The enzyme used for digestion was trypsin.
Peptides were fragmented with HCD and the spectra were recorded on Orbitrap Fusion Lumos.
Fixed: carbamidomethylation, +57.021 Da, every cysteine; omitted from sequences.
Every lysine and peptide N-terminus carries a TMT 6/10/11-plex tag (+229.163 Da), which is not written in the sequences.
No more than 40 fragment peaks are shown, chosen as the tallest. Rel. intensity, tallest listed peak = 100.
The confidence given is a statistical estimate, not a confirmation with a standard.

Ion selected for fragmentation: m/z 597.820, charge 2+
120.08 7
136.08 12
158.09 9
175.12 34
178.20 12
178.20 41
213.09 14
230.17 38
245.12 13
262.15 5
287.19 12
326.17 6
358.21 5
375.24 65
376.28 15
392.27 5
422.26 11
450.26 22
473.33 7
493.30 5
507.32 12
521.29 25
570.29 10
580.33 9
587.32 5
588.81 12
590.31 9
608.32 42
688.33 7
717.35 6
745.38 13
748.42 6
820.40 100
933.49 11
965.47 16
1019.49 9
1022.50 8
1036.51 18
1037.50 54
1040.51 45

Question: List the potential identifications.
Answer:
1. GYASPDLSR (secure, 99%)

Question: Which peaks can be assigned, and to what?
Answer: 175.12 is y1 | 262.15 is y2 | 375.24 is y3 | 587.32 is y5 | 745.38 is y7 | 287.19 is b1 | 450.26 is b2 | 521.29 is b3 | 608.32 is b4 | 820.40 is b6 | 933.49 is b7 | 158.09 is y1-NH3 | 245.12 is y2-NH3 | 358.21 is y3-NH3 | 570.29 is y5-NH3 | 590.31 is b4-H2O | 422.26 is a2 | 493.30 is a3 | 580.33 is a4 | 588.81 is p-H2O²⁺ | 213.09 is int PD | 326.17 is int PDL | 136.08 is immonium Y | 230.17 is whole tag

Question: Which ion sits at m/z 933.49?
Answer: The signal at m/z 933.49 corresponds to b7, namely the first 7 residues (GYASPDL), charge 1+.

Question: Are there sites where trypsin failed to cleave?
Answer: No, none.

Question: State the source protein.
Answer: RAF proto-oncogene serine/threonine-protein kinase (Raf1, Q99N57), residues 564 to 572.